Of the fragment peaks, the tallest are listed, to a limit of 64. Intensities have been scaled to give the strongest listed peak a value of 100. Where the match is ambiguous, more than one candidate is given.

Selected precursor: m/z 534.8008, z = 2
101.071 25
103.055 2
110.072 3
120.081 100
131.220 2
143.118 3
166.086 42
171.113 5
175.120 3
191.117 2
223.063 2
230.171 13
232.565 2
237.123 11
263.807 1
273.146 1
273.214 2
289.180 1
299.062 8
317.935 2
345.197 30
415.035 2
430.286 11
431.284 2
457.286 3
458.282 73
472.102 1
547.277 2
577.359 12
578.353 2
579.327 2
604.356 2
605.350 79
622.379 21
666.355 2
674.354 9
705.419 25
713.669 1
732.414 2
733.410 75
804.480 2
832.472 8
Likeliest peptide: [TMT6plex]-DLFQVAF
Assignment confidence: 0.95
Mods: a TMT 6/10/11-plex tag on the N-terminus | Molecular formula: C49[13C]4H78N9[15N]O13 | Calculated mass: 1067.5854 Da | Bond coverage: 6 of 6 | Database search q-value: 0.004 | Precursor neutral mass: 1067.587 Da | Cleavage: one end was not made by the enzyme
Peak identities: immonium Q 101.071, immonium F 120.081, int. VA-CO 143.118, y1 166.086, int. VA 171.113, tag ion 230.171, y2 237.123, b1 345.197, a2 430.286, b2 458.282, a3 577.359, b3 605.350, b4 733.410, a5 804.480, b5 832.472

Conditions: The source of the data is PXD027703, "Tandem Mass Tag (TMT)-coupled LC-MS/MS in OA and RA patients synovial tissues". The sample derives from Homo sapiens. The digesting enzyme was trypsin. MS instrument: Q Exactive | fragmentation: HCD.